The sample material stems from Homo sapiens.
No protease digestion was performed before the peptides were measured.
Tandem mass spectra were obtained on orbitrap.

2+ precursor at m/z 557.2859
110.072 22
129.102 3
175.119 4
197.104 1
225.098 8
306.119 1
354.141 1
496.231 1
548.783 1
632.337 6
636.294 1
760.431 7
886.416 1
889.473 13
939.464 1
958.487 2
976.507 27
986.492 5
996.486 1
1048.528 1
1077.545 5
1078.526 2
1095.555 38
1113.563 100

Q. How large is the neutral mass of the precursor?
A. Subtract 1.00728 from the m/z and multiply the result by 2: 1112.557 Da.

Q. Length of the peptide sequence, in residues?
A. 9 residues long.

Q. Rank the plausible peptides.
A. HSEKSQIER
Estimated probability: 0.99

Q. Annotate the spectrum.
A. 1113.563 -> parent, 976.507 -> y8, 110.072 -> imm(H), 889.473 -> y7, 225.098 -> b2, 760.431 -> y6, 632.337 -> y5, 175.119 -> y1, 197.104 -> a2, 354.141 -> b3

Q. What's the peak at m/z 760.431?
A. What appears at m/z 760.431 is y6, namely the last 6 residues (KSQIER), charge 1+.

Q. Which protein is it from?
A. Probable ATP-dependent RNA helicase DDX59 (DDX59, Q5T1V6), residues 476 to 484.

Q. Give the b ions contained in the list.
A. b2 and b3.

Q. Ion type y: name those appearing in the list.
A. y1, y5, y6, y7 and y8.